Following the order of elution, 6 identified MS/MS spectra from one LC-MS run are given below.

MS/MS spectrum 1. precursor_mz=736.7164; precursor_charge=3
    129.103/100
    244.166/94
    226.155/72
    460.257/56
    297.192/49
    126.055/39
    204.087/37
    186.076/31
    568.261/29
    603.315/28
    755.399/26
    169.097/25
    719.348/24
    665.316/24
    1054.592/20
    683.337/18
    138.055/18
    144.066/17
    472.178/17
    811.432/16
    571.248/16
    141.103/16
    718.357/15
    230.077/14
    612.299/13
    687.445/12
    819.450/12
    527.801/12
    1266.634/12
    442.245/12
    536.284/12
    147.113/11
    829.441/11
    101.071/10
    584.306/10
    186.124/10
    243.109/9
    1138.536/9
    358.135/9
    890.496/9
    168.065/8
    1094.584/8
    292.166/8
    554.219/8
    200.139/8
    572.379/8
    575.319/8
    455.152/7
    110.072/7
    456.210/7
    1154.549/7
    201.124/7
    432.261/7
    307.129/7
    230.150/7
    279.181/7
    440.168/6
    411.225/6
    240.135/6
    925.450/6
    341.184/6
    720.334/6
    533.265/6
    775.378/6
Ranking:
* DNQNVKPETQPKEDAAAKPK - 99%
Precursor mass error: +4.1 ppm
Matched intensity: 47%
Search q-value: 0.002
Residues the ladder does not order: D1-N2, P7-E8, T9-Q10, P11-K12, E13-K18
Annotated peaks:
y1: 147.113
y2: 244.166
y8: 829.441
y10: 1054.592
y10 2+: 527.801
y14 2+: 755.399
y15 2+: 819.450
b2: 230.077
b3: 358.135
b4: 472.178
b5: 571.248
b8: 925.450
b10: 1154.549
y1-H2O: 129.103
y2-H2O: 226.155
y8-H2O: 811.432
b4-NH3: 455.152
b5-NH3: 554.219
AKP internal: 297.192
PETQ internal: 456.210
PKEDAA internal: 612.299
Q immonium: 101.071

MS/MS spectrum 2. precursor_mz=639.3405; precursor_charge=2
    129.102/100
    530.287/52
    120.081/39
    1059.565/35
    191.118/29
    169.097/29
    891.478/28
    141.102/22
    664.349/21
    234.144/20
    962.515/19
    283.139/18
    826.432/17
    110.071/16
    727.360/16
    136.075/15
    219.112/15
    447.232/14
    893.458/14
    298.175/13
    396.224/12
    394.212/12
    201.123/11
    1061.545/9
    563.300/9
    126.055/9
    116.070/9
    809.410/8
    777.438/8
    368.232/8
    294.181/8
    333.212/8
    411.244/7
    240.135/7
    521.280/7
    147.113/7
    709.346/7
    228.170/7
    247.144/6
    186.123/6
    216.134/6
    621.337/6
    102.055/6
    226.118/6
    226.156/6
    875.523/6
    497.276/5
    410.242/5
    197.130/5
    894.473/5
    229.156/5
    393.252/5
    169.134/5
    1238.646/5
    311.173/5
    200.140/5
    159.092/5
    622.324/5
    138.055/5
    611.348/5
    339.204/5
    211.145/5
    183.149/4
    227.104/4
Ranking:
* FAPANLTTEVKS - 99%
Precursor mass error: +0.1 ppm
Matched intensity: 41%
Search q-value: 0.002
Residues the ladder does not order: F1-A2, T8-E9, K11-S12
Annotated peaks:
y2: 234.144
y3: 333.212
y5: 563.300
y6: 664.349
y7: 777.438
y8: 891.478
y9: 962.515
y10: 1059.565
y10 2+: 530.287
b2: 219.112
y2-H2O: 216.134
y10-H2O 2+: 521.280
a2: 191.118
APA internal: 240.135
PAN internal: 283.139
PANL internal: 396.224
E immonium: 102.055
F immonium: 120.081

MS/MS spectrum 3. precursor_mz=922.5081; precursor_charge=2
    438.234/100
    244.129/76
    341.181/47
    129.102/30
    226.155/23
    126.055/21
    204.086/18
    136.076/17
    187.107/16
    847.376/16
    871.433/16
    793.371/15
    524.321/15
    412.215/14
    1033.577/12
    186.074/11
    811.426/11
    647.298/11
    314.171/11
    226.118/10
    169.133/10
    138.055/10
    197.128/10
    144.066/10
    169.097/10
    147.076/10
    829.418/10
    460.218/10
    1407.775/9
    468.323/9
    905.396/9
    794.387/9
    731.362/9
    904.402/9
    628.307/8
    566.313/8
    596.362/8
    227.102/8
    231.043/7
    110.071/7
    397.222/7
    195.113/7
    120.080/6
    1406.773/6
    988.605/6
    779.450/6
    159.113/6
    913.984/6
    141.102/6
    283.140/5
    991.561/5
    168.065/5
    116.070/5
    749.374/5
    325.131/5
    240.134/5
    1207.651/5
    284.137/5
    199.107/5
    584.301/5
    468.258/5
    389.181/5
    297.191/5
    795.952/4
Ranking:
* EGTPKANLPWLAKPPPQ - 90%
Precursor mass error: +1.3 ppm
Matched intensity: 42%
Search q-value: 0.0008
Residues the ladder does not order: E1-A6, N7-L8, P9-L11, A12-K13
Annotated peaks:
y1: 147.076
y2: 244.129
y3: 341.181
y4: 438.234
y9: 1033.577
b6: 584.301
b8: 811.426
b11: 1207.651
b13: 1406.773
y2-H2O: 226.118
y2-NH3: 227.102
prec-NH3 2+: 913.984
PKA internal: 297.191
LPW internal: 397.222
PWLA internal: 468.258
PKANL internal: 524.321
b13 M+1: 1407.775

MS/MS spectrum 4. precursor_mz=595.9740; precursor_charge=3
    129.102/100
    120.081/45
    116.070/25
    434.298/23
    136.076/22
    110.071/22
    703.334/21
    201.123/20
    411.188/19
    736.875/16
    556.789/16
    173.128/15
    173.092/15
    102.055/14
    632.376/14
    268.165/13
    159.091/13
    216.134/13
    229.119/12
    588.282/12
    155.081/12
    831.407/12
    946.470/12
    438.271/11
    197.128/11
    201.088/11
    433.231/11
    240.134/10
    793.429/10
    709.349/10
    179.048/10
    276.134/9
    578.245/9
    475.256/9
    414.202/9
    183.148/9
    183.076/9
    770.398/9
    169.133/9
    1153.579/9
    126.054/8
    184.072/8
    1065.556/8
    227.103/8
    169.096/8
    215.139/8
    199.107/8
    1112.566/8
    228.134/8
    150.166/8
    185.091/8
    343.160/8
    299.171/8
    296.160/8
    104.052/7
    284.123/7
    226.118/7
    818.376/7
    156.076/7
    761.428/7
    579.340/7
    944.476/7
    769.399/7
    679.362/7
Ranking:
* EAIDLNAIKDPMGSSKP - 99%
Precursor mass error: +1.3 ppm
Matched intensity: 32%
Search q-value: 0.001
Residues the ladder does not order: E1-A2, L5-I8, P11-M12, G13-K16
Annotated peaks:
y1: 116.070
y5: 475.256
y7: 703.334
y8: 818.376
y9: 946.470
y13 2+: 679.362
y14 2+: 736.875
y15 2+: 793.429
b2: 201.088
y6-H2O: 588.282
y11-H2O: 1112.566
y11-H2O 2+: 556.789
b2-H2O: 183.076
b3-H2O: 296.160
b4-H2O: 411.188
b7-H2O: 709.349
b10-H2O: 1065.556
a1: 102.055
a2: 173.092
LNA internal: 299.171
DLN internal: 343.160
DLNA internal: 414.202
M immonium: 104.052

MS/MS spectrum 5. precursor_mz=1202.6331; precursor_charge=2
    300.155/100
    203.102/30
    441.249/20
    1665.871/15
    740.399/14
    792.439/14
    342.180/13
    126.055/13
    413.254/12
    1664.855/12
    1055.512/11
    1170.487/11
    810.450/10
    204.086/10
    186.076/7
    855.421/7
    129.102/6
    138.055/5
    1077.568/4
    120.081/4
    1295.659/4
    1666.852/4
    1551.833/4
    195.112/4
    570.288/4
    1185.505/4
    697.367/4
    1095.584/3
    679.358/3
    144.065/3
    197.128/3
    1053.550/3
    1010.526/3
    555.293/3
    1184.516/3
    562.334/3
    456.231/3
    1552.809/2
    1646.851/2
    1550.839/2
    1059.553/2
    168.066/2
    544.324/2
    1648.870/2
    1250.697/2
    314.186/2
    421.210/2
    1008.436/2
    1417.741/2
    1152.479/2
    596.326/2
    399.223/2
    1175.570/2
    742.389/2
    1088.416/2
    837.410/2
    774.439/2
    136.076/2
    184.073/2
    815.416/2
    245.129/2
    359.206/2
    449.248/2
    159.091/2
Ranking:
* FTPLHTIPSTPTSGINPPFVPPS - 90%
Precursor mass error: +1.7 ppm
Matched intensity: 65%
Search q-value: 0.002
Residues the ladder does not order: F1-H5, P8-T10, P11-I15, P17-F19, P22-S23
Annotated peaks:
y2: 203.102
y3: 300.155
y4: 399.223
y7: 740.399
b5: 596.326
b6: 697.367
b7: 810.450
b10: 1095.584
b15: 1550.839
b16: 1664.855
y8-NH3: 837.410
b4-H2O: 441.249
b6-H2O: 679.358
b7-H2O: 792.439
b10-H2O: 1077.568
b16-H2O: 1646.851
PP internal: 195.112
VP internal: 197.128
PF internal: 245.129
PPF internal: 342.180
TPLH internal: 449.248
PLHTI internal: 562.334
PTSGIN internal: 570.288
F immonium: 120.081
b15 M+1: 1551.833
b16 M+1: 1665.871

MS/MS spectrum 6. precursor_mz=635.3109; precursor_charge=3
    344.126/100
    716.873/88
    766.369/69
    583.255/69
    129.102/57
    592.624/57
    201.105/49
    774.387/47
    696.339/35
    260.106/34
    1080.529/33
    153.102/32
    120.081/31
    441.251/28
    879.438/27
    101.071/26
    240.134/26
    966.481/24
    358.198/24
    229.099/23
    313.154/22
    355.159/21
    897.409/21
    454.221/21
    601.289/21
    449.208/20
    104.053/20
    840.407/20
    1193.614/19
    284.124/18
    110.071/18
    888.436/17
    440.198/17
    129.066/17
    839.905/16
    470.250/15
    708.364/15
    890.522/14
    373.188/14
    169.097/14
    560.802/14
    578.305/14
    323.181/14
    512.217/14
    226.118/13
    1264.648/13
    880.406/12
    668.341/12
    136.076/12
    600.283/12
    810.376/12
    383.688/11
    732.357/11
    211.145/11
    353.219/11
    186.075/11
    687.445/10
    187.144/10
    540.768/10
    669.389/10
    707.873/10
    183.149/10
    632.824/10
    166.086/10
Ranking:
* GAPMDPAALNSIMGHKFF - 99%
Precursor mass error: -0.6 ppm
Matched intensity: 70%
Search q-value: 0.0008
Residues the ladder does not order: G1-A2, S11-I12, M13-G14
Annotated peaks:
y1: 166.086
y2: 313.154
y3: 441.251
y4: 578.305
y6: 766.369
y6 2+: 383.688
y8: 966.481
y9: 1080.529
y9 2+: 540.768
y10: 1193.614
y11: 1264.648
y11 2+: 632.824
y12 2+: 668.341
y13 2+: 716.873
y14 2+: 774.387
y15 2+: 839.905
y16 2+: 888.436
y16 3+: 592.624
b2: 129.066
b3: 226.118
y13-H2O 2+: 707.873
y13-NH3 2+: 708.364
a2: 101.071
AP internal: 169.097
PM-CO internal: 201.105
PM internal: 229.099
PAA internal: 240.134
DPA internal: 284.124
GHK internal: 323.181
PMD internal: 344.126
PAAL internal: 353.219
DPAA internal: 355.159
MGHK internal: 454.221
GHKF internal: 470.250
PMDPA internal: 512.217
PMDPAA internal: 583.255
M immonium: 104.053
H immonium: 110.071
F immonium: 120.081
y15 2+ M+1: 840.407

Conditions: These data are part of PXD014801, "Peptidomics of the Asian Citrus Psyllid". The sample analysed here came from Diaphorina citri. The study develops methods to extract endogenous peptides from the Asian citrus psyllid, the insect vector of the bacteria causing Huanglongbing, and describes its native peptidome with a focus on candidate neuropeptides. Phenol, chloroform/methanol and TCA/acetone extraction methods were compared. Digestion: none; peptides measured without protease treatment. Acquisition was done on Orbitrap Fusion Lumos.